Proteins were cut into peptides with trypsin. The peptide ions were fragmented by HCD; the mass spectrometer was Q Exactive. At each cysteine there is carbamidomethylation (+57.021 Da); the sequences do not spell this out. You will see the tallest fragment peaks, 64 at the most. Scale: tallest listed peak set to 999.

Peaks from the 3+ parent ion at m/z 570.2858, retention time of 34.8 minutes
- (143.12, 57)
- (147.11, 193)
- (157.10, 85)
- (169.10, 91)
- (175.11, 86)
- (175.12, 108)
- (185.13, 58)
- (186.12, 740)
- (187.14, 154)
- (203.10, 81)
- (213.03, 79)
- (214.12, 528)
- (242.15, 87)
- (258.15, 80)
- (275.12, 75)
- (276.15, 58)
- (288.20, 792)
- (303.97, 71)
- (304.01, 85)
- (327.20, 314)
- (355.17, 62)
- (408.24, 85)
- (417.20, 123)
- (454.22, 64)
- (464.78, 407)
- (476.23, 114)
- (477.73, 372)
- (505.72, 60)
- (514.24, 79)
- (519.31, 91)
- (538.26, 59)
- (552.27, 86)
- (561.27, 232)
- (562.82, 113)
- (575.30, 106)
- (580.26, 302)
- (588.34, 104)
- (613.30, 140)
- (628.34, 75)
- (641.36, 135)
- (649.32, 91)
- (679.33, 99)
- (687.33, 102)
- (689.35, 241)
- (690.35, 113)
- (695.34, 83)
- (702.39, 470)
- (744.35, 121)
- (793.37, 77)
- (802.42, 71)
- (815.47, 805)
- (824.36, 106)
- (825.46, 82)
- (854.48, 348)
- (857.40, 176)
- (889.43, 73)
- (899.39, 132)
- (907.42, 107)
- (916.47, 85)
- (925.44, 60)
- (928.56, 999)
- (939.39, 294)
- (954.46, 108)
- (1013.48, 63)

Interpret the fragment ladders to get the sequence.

Converting the precursor at m/z 570.2858 (3+) to neutral mass gives 1707.836 Da.

We read the y series from the C-terminus, starting from water plus a proton (19.018):
y1 147.11: +128.09 = K
y2 276.15: +129.04 = E
y4 476.23: +200.08 = possibly A + E (order not shown)
y5 575.30: +99.07 = V
y6 689.35: +114.05 = N
y7 802.42: +113.07 = L/I
y8 916.47: +114.05 = N
From the last y ion to the intact peptide (MH+): 792.37 = residues left unassigned

Take a proton (1.007) as the start and read the b series from the N-terminus:
b2 275.12: +274.11 = tentatively H + H
b4 417.20: +142.08 = tentatively A + A
b5 580.26: +163.06 = Y
b6 679.33: +99.07 = V
b7 793.37: +114.04 = N
b8 907.42: +114.05 = N

Combined: [274.11 Da][142.08 Da]YVNNLNV[200.08 Da]EK. These steps give only the mass of each gap. L is written for L/I.

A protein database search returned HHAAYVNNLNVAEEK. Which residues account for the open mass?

HH weighs 274.118, for the gap of 274.11.
AA weighs 142.074, for the gap of 142.08.
AE weighs 200.080, for the gap of 200.08.
The peptide's calculated mass is 1707.833 Da.

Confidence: confident, 99%
Marked peaks:
- 147.11: y1 +K
- 276.15: y2 +E
- 203.10: y3 2+ +E
- 476.23: y4 +A
- 575.30: y5 +V
- 689.35: y6 +N
- 802.42: y7 +L
- 916.47: y8 +N
- 275.12: b2 +HH
- 417.20: b4 +AA
- 580.26: b5 +Y
- 679.33: b6 +V
- 793.37: b7 +N
- 907.42: b8 +N
- 454.22: b8 2+
- 258.15: y2-H2O
- 1013.48: y9-NH3